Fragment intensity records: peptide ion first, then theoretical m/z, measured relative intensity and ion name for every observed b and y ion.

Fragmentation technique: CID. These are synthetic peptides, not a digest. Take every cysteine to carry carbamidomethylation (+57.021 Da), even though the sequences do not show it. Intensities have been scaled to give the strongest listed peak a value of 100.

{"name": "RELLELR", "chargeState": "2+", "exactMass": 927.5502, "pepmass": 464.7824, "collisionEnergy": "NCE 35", "peaks": [[175.119,21,"y1+"],[286.151,4,"b2+"],[288.203,75,"y2+"],[321.184,1,"b5++"],[322.211,1,"y5++"],[386.732,1,"y6++"],[399.235,5,"b3+"],[417.246,3,"y3+"],[512.319,16,"b4+"],[530.330,5,"y4+"],[641.362,100,"b5+"],[643.414,22,"y5+"],[754.446,36,"b6+"],[772.456,21,"y6+"]]}

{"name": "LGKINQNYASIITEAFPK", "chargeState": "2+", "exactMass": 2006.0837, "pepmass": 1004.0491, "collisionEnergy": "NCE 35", "peaks": [[299.208,6,"b3+"],[391.234,25,"y3+"],[412.292,38,"b4+"],[462.271,29,"y4+"],[501.772,4,"b9++"],[503.284,2,"y9++"],[526.335,17,"b5+"],[545.288,2,"b10++"],[591.314,24,"y5+"],[620.335,10,"y11++"],[654.393,40,"b6+"],[658.372,7,"b12++"],[677.356,12,"y12++"],[692.361,58,"y6+"],[708.896,13,"b13++"],[741.385,6,"y13++"],[768.436,29,"b7+"],[773.417,23,"b14++"],[798.407,16,"y14++"],[805.445,61,"y7+"],[808.936,28,"b15++"],[882.470,29,"b16++"],[918.529,98,"y8+"],[918.996,98,"y16++"],[931.500,96,"b8+"],[947.507,50,"y17++"],[1005.562,1,"y9+"],[1076.599,84,"y10+"],[1089.569,28,"b10+"],[1202.653,51,"b11+"],[1239.662,64,"y11+"],[1315.737,30,"b12+"],[1353.705,98,"y12+"],[1416.785,22,"b13+"],[1481.763,38,"y13+"],[1545.827,28,"b14+"],[1595.806,100,"y14+"],[1616.864,31,"b15+"],[1708.891,45,"y15+"],[1763.933,93,"b16+"],[1836.985,1,"y16+"],[1860.985,11,"b17+"],[1894.007,1,"y17+"]]}

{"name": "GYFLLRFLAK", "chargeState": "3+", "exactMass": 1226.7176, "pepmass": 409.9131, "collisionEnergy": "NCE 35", "peaks": [[147.113,1,"y1+"],[166.121,1,"y3++"],[218.150,1,"y2+"],[221.092,8,"b2+"],[239.655,1,"y4++"],[317.705,1,"y5++"],[331.234,1,"y3+"],[368.160,2,"b3+"],[374.247,3,"y6++"],[375.719,4,"b6++"],[430.789,7,"y7++"],[449.253,1,"b7++"],[478.302,3,"y4+"],[481.245,1,"b4+"],[504.324,100,"y8++"],[541.313,1,"b9++"],[594.329,1,"b5+"],[634.404,1,"y5+"],[747.488,1,"y6+"],[750.430,1,"b6+"],[897.498,1,"b7+"]]}